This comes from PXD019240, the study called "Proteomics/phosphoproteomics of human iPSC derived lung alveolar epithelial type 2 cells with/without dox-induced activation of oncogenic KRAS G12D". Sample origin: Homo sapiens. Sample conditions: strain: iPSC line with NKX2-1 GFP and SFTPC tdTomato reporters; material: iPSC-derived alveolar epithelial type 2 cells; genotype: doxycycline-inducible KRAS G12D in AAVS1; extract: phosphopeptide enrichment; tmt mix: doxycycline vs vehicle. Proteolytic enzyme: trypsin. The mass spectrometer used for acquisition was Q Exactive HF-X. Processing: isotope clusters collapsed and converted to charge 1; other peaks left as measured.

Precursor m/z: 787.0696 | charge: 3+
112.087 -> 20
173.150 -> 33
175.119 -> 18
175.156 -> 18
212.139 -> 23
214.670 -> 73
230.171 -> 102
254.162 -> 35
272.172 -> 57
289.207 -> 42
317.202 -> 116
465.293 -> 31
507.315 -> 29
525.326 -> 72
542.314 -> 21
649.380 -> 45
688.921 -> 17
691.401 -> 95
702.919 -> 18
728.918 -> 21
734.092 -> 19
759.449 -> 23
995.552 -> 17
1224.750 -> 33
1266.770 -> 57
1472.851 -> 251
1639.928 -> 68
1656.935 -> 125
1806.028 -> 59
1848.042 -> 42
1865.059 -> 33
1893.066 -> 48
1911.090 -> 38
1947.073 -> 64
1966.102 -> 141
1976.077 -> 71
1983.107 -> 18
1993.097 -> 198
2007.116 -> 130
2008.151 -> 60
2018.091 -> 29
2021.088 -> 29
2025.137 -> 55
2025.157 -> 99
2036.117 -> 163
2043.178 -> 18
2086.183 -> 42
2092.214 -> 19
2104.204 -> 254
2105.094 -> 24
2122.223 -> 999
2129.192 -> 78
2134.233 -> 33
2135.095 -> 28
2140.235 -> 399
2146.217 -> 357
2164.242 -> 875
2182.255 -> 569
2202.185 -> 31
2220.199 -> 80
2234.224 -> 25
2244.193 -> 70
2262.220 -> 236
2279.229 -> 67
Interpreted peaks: 112.09 -> imm(R-NH3), 175.12 -> y1, 230.17 -> cleaved tag, 254.16 -> y2-H2O, 272.17 -> y2, 289.21 -> a1, 317.20 -> b1, 507.32 -> y4-H2O, 525.33 -> y4, 542.31 -> b3, 691.40 -> y6-H3PO4, 1266.77 -> b7, 1472.85 -> b9-H3PO4
Matches:
1) [TMT6plex]-SPQPNK[TMT6plex]RHS[Phospho]PS[Phospho]PRPR	90%
Modified residues: a TMT 6/10/11-plex tag on the N-terminus, a TMT 6/10/11-plex tag on K6, phosphorylation on S9 and phosphorylation on S11 | Molecular formula: C89[13C]8H163N31[15N]2O31P2 | Theoretical neutral mass: 2358.1877 Da | Backbone bonds with an ion: 6 of 14 | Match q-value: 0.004 | Protein's organism: Homo sapiens | Order taken from the database: P2-Q3, P4-R7, H8-S11, P12-R13